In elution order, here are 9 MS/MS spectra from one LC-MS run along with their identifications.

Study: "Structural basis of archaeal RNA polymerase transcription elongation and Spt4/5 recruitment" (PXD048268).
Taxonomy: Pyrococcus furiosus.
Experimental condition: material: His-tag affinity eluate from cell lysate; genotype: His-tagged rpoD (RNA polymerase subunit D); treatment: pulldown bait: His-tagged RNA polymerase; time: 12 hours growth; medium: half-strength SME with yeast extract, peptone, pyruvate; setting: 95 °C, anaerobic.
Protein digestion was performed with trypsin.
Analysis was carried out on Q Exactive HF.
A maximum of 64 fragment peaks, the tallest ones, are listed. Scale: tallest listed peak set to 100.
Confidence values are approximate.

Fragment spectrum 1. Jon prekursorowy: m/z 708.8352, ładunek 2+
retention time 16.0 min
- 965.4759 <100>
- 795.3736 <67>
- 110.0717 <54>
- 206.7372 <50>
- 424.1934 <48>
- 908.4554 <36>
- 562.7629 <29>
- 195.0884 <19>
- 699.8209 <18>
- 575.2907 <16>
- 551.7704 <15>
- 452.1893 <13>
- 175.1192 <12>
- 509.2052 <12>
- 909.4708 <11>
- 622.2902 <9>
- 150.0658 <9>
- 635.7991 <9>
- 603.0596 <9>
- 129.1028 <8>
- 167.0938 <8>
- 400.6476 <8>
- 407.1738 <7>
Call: GAEGHGLGYATNNR - fairly high, 90%
Modified residues: none
Molecular formula: C58H89N21O21
Bond coverage: 6 of 13
Labelled peaks: 110.0717 [H immonium] | 167.0938 [GH-CO internal] | 175.1192 [y1] | 195.0884 [GH internal] | 424.1934 [a5] | 452.1893 [b5] | 509.2052 [b6] | 551.7704 [y10++] | 575.2907 [y5] | 622.2902 [b7] | 635.7991 [y12-H2O++] | 699.8209 [parent-H2O++] | 795.3736 [y7] | 908.4554 [y8] | 965.4759 [y9]

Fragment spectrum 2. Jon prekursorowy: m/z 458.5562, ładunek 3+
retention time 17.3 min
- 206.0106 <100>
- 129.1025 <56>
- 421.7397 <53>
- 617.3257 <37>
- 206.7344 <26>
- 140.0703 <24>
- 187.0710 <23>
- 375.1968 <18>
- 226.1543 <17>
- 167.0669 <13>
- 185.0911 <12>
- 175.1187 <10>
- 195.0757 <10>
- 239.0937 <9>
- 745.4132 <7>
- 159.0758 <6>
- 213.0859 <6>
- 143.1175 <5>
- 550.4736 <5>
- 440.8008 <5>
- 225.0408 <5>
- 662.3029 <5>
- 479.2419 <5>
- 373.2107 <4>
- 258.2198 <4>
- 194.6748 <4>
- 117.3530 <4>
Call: ETGEDPKELAER - fairly high, 90%
Modified residues: none
Molecular formula: C56H92N16O24
Bond coverage: 5 of 11
Labelled peaks: 175.1187 [y1] | 213.0859 [b2-H2O] | 373.2107 [y6++] | 375.1968 [y3] | 421.7397 [y7++] | 617.3257 [y5] | 745.4132 [y6]

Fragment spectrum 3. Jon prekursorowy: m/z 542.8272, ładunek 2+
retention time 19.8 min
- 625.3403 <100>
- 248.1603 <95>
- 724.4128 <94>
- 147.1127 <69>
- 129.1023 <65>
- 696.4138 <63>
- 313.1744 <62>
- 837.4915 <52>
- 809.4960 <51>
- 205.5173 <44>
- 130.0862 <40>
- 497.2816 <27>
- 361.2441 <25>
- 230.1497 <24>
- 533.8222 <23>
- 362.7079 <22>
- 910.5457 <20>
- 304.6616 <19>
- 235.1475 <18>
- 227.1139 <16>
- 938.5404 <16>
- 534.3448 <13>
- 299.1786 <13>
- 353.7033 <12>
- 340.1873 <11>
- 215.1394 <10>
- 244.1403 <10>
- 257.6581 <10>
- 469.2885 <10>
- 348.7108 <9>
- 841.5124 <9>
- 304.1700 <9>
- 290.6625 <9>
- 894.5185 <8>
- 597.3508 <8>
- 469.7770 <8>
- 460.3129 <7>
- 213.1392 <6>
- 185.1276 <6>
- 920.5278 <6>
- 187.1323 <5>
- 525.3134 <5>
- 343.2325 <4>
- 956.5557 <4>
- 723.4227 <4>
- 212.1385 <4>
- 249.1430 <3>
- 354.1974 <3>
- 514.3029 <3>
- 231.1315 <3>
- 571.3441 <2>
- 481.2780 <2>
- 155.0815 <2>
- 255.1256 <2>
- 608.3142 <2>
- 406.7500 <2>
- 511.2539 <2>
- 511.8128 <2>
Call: SRGPVQVLTK - high, 99%
Modified residues: none
Molecular formula: C47H85N15O14
Bond coverage: 6 of 9
Labelled peaks: 129.1023 [y1-H2O] | 130.0862 [y1-NH3] | 147.1127 [y1] | 155.0815 [GP internal] | 215.1394 [LT internal] | 227.1139 [b2-NH3] | 230.1497 [y2-H2O] | 231.1315 [y2-NH3] | 244.1403 [b2] | 248.1603 [y2] | 249.1430 [b5++] | 304.1700 [b6-H2O++] | 304.6616 [b6-NH3++] | 313.1744 [b6++] | 343.2325 [y3-H2O] | 353.7033 [b7-H2O++] | 354.1974 [b7-NH3++] | 361.2441 [y3] | 362.7079 [b7++] | 460.3129 [y4] | 469.2885 [a5] | 469.7770 [b9++] | 497.2816 [b5] | 533.8222 [parent-H2O++] | 571.3441 [y5-NH3] | 608.3142 [b6-NH3] | 625.3403 [b6] | 696.4138 [a7] | 724.4128 [b7] | 809.4960 [a8] | 837.4915 [b8] | 841.5124 [y8] | 910.5457 [a9] | 920.5278 [b9-H2O] | 938.5404 [b9]

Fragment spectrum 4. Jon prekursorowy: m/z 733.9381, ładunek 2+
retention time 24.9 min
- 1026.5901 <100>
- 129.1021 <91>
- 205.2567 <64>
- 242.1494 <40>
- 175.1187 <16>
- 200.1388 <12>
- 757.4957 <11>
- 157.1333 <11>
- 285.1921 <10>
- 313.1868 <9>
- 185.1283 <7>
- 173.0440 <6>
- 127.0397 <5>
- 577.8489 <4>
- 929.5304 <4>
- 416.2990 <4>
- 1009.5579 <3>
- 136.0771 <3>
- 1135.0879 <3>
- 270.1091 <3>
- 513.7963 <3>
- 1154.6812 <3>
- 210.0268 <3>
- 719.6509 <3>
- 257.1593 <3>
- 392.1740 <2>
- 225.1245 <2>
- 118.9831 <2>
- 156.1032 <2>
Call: ALGAKPGDVIEIKR - high, 99%
Modified residues: none
Molecular formula: C65H115N19O19
Bond coverage: 8 of 13
Labelled peaks: 157.1333 [a2] | 175.1187 [y1] | 185.1283 [b2] | 200.1388 [AK internal] | 242.1494 [b3] | 257.1593 [GAK internal] | 270.1091 [PGD internal] | 285.1921 [a4] | 313.1868 [b4] | 416.2990 [y3] | 513.7963 [y9++] | 577.8489 [y10++] | 757.4957 [y6] | 929.5304 [y8] | 1009.5579 [y9-NH3] | 1026.5901 [y9] | 1154.6812 [y10]

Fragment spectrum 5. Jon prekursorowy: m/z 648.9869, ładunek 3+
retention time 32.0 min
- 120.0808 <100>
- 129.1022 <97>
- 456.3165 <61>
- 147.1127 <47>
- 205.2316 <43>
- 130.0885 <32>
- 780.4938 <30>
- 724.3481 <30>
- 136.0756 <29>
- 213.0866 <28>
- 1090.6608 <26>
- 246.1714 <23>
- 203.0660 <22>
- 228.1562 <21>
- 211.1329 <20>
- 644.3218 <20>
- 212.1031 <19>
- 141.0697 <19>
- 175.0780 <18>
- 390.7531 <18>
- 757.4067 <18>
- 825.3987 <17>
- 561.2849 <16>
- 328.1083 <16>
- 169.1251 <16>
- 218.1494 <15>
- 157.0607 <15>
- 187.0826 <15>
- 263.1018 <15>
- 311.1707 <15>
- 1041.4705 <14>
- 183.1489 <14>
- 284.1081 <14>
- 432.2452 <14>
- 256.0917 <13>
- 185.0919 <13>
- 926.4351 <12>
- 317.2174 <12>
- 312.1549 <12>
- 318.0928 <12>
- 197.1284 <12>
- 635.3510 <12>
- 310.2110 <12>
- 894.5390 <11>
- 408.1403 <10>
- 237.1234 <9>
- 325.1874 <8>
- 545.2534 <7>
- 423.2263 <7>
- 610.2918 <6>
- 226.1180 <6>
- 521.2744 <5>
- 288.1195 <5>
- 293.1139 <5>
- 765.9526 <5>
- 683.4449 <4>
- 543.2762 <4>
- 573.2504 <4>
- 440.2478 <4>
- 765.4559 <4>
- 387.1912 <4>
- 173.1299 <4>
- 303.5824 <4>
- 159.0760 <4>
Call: VKETGEIFDTTYEDVAK - high, 99%
Modified residues: none
Molecular formula: C86H133N19O32
Bond coverage: 11 of 16
Labelled peaks: 120.0808 [F immonium] | 129.1022 [y1-H2O] | 130.0885 [y1-NH3] | 136.0756 [Y immonium] | 147.1127 [y1] | 218.1494 [y2] | 288.1195 [ETG internal] | 317.2174 [y3] | 408.1403 [YED internal] | 432.2452 [y4] | 440.2478 [b4-H2O] | 543.2762 [y5-H2O] | 561.2849 [y5] | 644.3218 [b6] | 724.3481 [y6] | 757.4067 [b7] | 825.3987 [y7] | 926.4351 [y8] | 1041.4705 [y9]

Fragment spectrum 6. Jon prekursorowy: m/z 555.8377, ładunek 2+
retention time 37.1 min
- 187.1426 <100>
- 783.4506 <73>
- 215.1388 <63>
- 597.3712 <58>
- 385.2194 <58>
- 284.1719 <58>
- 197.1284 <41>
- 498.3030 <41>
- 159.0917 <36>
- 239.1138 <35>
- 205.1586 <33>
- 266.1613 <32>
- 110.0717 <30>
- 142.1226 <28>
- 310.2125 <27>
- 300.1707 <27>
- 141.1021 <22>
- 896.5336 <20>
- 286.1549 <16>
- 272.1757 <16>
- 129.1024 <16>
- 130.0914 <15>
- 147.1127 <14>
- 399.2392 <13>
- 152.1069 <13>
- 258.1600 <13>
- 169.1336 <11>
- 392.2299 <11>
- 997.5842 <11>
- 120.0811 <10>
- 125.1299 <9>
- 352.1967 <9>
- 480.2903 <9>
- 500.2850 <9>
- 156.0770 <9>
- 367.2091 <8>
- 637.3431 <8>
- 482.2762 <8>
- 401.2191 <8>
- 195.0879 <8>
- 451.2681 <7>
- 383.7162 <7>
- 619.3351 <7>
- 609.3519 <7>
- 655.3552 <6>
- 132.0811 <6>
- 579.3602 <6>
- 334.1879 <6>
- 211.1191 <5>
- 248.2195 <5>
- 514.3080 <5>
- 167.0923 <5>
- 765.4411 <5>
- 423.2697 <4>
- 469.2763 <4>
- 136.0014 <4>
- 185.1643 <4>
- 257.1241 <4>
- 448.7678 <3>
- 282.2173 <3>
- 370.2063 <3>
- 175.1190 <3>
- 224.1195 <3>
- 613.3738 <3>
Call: LTIWVITHK - high, 99%
Modified residues: none
Molecular formula: C54H87N13O12
Bond coverage: 8 of 8
Labelled peaks: 110.0717 [H immonium] | 129.1024 [y1-H2O] | 147.1127 [y1] | 159.0917 [W immonium] | 187.1426 [a2] | 197.1284 [b2-H2O] | 211.1191 [TH-CO internal] | 215.1388 [b2] | 239.1138 [TH internal] | 258.1600 [WV-CO internal] | 266.1613 [y2-H2O] | 272.1757 [IW-CO internal] | 284.1719 [y2] | 286.1549 [WV internal] | 300.1707 [IW internal] | 310.2125 [b3-H2O] | 334.1879 [ITH-H2O internal] | 352.1967 [ITH internal] | 367.2091 [y3-H2O] | 383.7162 [y6-NH3++] | 385.2194 [y3] | 392.2299 [y6++] | 399.2392 [IWV internal] | 401.2191 [TIW internal] | 448.7678 [y7++] | 451.2681 [VITH internal] | 480.2903 [y4-H2O] | 498.3030 [y4] | 500.2850 [TIWV internal] | 579.3602 [y5-H2O] | 597.3712 [y5] | 613.3738 [b5] | 765.4411 [y6-H2O] | 783.4506 [y6] | 896.5336 [y7] | 997.5842 [y8]

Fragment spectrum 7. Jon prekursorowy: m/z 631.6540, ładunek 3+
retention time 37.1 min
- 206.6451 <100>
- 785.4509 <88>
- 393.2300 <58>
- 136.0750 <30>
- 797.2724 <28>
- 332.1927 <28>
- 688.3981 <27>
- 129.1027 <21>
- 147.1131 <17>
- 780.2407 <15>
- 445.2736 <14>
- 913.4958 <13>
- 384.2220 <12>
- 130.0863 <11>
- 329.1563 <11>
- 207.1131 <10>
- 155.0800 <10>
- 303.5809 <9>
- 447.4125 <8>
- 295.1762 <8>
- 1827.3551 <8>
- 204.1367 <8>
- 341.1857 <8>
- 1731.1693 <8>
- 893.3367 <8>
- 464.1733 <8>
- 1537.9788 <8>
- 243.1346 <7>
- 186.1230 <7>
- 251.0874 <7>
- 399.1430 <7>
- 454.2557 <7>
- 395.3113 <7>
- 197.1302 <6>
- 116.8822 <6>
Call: YANDGEM(ox)IVVPGSVLGAGK - fairly high, 90%
Modified residues: oxidation on M7
Molecular formula: C82H133N21O28S
Bond coverage: 8 of 18
Labelled peaks: 129.1027 [y1-H2O] | 130.0863 [y1-NH3] | 136.0750 [Y immonium] | 147.1131 [y1] | 155.0800 [PG internal] | 186.1230 [y2-H2O] | 197.1302 [VP internal] | 204.1367 [y2] | 207.1131 [a2] | 332.1927 [y4] | 384.2220 [y9-H2O++] | 393.2300 [y9++] | 445.2736 [y5] | 464.1733 [b4] | 688.3981 [y8] | 780.2407 [b7-NH3] | 785.4509 [y9] | 797.2724 [b7] | 893.3367 [b8-NH3]

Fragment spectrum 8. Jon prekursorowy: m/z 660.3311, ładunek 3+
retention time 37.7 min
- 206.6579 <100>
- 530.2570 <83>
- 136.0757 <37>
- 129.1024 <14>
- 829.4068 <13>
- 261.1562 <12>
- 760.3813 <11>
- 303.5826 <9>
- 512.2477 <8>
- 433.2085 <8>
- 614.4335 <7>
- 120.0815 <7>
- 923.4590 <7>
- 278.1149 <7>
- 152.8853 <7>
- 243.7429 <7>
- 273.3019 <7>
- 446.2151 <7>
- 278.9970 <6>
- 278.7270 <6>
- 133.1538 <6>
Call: IPEGTYVYNIEGIPGDGGK - fairly high, 90%
Modified residues: none
Molecular formula: C89H135N21O30
Bond coverage: 6 of 18
Labelled peaks: 129.1024 [y1-H2O] | 136.0757 [Y immonium] | 261.1562 [y3] | 278.1149 [YN internal] | 433.2085 [y5] | 512.2477 [y6-H2O] | 530.2570 [y6] | 760.3813 [b7] | 829.4068 [y9] | 923.4590 [b8]

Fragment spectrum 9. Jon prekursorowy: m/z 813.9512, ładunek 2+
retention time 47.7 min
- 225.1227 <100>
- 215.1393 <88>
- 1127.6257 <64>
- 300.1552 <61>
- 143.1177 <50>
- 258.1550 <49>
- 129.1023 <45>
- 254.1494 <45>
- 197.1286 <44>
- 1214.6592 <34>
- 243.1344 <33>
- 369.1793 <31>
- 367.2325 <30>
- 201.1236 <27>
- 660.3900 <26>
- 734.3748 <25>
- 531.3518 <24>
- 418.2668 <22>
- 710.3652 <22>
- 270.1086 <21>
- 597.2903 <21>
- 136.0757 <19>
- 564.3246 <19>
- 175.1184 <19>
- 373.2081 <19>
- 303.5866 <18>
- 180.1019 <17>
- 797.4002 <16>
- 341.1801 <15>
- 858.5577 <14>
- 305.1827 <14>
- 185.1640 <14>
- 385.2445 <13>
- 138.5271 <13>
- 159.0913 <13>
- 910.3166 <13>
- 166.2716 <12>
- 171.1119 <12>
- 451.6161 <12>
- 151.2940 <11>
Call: ELGISPGDVVEIIGTK - high, 99%
Modified residues: none
Molecular formula: C72H123N17O25
Bond coverage: 8 of 15
Labelled peaks: 129.1023 [y1-H2O] | 143.1177 [LG-CO internal] | 171.1119 [LG internal] | 201.1236 [IS internal] | 215.1393 [a2] | 225.1227 [b2-H2O] | 243.1344 [b2] | 270.1086 [PGD internal] | 300.1552 [b3] | 305.1827 [y3] | 369.1793 [PGDV internal] | 385.2445 [IIGT internal] | 418.2668 [y4] | 531.3518 [y5] | 564.3246 [y11++] | 597.2903 [PGDVVE internal] | 660.3900 [y6] | 1127.6257 [y11] | 1214.6592 [y12]